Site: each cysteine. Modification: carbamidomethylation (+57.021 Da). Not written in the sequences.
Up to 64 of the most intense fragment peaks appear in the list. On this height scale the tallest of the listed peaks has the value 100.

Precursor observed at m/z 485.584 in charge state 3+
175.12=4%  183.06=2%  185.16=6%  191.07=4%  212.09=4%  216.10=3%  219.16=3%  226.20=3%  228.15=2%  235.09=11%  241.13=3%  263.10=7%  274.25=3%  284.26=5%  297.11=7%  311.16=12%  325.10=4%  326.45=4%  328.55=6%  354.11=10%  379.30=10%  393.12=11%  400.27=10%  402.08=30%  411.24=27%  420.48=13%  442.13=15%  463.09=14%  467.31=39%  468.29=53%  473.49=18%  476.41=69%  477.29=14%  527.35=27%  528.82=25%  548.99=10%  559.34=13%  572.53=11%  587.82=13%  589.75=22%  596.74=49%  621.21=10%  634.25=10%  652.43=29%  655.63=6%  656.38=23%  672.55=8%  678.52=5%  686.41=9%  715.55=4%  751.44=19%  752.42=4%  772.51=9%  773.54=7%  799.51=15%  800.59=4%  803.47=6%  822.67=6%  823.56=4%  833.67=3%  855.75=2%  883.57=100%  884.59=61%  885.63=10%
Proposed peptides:
1. DFK(+8.01)PGVFEENVR(+10.01) [99%]
PTMs: a heavy SILAC label on K3 and a heavy SILAC label on R12; Monoisotopic mass: 1453.7320 Da; Intensity explained: 32%; Cleavages seen: 7 of 11; Organism: Staphylococcus aureus
Fragment ions: [(468.29, "a4"), (596.74, "y10^2"), (402.08, "y6^2"), (652.43, "b6"), (527.35, "y4"), (528.82, "y9^2"), (656.38, "y5"), (799.51, "b7"), (235.09, "a2"), (400.27, "b7^2"), (263.10, "b2"), (185.16, "y1"), (803.47, "y6"), (284.26, "y2"), (800.59, "b7 M+1")]

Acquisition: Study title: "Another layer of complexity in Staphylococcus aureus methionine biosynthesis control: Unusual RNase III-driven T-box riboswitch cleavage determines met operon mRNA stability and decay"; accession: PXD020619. Species: Staphylococcus aureus subsp. aureus str. Newman. Sample details: strain: Newman; material: cells; medium: chemically defined medium without methionine; treatment: methionine addition after methionine deprivation; dose: 10 mM methionine. The peptides result from digestion with trypsin. The fragment scans are low resolution (about ±0.5 m/z).